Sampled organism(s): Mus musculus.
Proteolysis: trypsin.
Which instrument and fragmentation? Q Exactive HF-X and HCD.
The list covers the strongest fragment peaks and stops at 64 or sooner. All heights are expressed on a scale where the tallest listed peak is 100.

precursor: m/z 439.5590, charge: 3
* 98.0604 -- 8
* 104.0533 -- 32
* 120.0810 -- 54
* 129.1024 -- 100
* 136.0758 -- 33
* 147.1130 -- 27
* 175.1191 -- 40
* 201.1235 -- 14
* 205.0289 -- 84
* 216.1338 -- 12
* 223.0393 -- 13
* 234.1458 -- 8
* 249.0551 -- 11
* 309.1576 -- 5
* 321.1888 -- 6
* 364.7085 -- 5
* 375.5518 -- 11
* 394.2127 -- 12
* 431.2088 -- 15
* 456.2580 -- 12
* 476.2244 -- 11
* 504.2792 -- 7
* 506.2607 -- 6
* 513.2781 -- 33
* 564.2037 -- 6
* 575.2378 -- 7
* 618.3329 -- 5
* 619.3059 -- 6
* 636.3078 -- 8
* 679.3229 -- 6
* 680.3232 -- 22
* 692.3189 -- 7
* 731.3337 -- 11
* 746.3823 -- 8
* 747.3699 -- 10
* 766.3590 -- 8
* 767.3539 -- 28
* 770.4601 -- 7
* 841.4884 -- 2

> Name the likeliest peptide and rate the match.
QSMELSKGPSPR
Estimated probability: 0.99

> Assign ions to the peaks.
y1	175.1191
y4	456.2580
y5	513.2781
y6++	321.1888
y7++	364.7085
y8	841.4884
b8++	431.2088
imm M	104.0533

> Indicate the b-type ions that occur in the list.
b8.